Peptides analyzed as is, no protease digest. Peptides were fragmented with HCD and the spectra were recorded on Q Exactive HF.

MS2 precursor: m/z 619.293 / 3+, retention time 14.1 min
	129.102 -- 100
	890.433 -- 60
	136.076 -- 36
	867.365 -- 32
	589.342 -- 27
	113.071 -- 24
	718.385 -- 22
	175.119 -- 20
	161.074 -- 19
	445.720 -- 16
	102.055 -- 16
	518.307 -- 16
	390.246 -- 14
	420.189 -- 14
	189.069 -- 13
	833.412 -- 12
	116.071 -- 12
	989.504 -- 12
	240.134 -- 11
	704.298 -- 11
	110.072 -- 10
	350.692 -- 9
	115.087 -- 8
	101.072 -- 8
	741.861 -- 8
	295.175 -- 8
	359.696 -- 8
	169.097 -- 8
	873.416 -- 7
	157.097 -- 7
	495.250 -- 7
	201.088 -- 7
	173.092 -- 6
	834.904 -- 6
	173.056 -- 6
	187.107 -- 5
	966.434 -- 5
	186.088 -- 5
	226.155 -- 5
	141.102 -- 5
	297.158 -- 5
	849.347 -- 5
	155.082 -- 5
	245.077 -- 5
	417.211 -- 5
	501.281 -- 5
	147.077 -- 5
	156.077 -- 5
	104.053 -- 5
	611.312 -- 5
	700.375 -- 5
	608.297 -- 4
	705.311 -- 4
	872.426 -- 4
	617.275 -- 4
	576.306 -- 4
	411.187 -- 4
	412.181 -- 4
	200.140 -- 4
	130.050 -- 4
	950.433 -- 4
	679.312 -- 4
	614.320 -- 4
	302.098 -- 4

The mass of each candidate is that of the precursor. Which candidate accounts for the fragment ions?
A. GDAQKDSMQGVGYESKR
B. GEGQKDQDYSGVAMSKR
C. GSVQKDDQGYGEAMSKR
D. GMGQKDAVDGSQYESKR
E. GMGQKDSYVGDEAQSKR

Answer: E, GMGQKDSYVGDEAQSKR. A count of matched b and y ions gives 3 for A, 2 for B, 2 for C, 5 for D and 19 for E.

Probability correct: 99%
Annotated peaks: 101.072 imm Q, 102.055 imm E, 104.053 imm M, 129.102 int. VG-CO, 136.076 imm Y, 157.097 int. VG, 161.074 a2, 173.056 int. GD, 173.092 int. EA-CO, 175.119 y1, 186.088 int. GQ, 189.069 b2, 201.088 int. EA, 245.077 int. DE, 295.175 y5(2+), 302.098 int. GDE, 350.692 y6-H2O(2+), 359.696 y6(2+), 390.246 y3, 417.211 y7(2+), 445.720 y8(2+), 495.250 y9(2+), 501.281 y4-NH3, 518.307 y4, 589.342 y5, 617.275 b6, 700.375 y6-H2O, 704.298 b7, 718.385 y6, 741.861 y13(2+), 833.412 y7, 867.365 b8, 872.426 y8-H2O, 890.433 y8, 966.434 b9, 989.504 y9